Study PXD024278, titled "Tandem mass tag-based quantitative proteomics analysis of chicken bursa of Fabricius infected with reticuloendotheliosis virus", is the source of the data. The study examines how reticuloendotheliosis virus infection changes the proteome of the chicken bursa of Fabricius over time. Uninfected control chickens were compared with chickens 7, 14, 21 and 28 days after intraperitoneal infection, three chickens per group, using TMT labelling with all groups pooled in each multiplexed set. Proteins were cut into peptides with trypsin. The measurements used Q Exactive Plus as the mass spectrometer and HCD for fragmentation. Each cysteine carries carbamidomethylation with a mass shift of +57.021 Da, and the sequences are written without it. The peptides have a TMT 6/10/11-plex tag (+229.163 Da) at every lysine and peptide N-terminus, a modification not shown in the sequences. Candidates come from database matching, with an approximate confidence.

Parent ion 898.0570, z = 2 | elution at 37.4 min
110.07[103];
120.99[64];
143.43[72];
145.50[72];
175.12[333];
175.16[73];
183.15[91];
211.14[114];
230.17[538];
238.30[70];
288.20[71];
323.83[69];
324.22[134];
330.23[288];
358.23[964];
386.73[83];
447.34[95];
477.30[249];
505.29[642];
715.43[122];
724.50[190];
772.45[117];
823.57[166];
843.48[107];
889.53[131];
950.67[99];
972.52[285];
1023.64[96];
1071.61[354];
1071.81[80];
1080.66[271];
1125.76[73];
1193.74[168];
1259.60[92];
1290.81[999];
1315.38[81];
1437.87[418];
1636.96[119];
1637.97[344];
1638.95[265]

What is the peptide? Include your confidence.
QFPIGAEVPLLILR (prob. 0.99)

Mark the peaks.
175.12 (y1), 183.15 (int(PI-CO)), 211.14 (int(PI)), 230.17 (intact tag), 288.20 (y2), 324.22 (int(PLL)), 330.23 (a1), 358.23 (b1), 477.30 (a2), 505.29 (b2), 715.43 (b4), 724.50 (y6), 772.45 (b5), 823.57 (y7), 843.48 (b6), 889.53 (parent-NH3^2+), 972.52 (b7), 1023.64 (y9), 1071.61 (b8), 1080.66 (y10), 1193.74 (y11), 1290.81 (y12), 1437.87 (y13)